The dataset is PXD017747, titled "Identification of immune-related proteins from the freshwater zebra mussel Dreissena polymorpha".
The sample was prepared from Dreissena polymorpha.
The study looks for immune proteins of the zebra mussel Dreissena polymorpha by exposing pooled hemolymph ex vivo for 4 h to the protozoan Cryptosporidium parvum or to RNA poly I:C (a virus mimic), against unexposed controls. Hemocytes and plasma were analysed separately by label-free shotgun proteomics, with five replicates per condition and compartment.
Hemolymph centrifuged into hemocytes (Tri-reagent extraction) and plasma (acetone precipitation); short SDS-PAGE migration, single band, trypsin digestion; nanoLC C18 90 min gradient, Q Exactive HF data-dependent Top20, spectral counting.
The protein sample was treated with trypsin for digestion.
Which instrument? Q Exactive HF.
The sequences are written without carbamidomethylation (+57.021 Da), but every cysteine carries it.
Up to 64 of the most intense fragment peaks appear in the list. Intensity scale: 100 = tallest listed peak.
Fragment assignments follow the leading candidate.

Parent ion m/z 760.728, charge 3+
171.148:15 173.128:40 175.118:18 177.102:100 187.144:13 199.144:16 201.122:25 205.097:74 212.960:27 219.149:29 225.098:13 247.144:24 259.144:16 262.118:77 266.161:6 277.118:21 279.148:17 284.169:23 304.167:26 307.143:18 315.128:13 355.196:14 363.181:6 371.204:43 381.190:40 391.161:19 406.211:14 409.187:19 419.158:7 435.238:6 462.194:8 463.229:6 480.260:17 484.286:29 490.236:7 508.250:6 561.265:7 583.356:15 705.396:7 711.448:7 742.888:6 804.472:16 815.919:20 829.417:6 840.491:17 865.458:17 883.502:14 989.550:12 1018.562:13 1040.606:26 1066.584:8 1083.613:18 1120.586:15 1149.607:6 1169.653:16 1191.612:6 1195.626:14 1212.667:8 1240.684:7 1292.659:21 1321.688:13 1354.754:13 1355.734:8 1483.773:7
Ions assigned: no ion series assigned
Assignment: no reliable match